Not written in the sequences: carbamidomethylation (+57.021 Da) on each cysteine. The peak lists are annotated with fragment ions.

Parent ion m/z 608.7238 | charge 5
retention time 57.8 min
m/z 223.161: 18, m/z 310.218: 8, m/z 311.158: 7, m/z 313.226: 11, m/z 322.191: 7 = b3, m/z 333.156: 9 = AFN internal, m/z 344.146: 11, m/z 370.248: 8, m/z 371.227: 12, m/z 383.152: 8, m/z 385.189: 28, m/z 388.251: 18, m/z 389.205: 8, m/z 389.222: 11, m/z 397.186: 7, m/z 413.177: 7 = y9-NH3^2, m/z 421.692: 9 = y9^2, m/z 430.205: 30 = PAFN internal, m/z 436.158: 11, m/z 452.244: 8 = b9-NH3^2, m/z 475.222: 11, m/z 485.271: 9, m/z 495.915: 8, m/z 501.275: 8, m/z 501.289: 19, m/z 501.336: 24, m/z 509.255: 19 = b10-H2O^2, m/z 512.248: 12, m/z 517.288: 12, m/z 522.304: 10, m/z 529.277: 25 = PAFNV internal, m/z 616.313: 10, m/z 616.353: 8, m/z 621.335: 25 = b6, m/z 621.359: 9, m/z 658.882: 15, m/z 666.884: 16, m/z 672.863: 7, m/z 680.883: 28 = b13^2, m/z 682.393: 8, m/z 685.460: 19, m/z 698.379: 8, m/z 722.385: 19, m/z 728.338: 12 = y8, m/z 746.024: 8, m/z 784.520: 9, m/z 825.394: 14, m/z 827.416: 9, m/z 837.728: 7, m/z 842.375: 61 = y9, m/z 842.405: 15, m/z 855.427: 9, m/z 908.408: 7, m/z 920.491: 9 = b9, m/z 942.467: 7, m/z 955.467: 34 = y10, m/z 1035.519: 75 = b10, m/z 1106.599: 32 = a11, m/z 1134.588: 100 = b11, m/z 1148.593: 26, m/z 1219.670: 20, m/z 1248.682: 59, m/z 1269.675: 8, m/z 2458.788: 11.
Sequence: HIADLAGNKDVILPVPAFNVINGGSHAGN(deam)K
Probability correct: 45%
Not ruled out: HIADLAGNKDVILPVPAFNVIN(deam)GGSHAGNK (20%)
Too few site-determining ions to place the modification firmly.

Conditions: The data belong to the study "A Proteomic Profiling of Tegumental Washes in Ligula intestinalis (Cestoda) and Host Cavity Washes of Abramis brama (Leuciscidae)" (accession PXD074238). The protease here was trypsin. Instrument of acquisition: timsTOF Pro.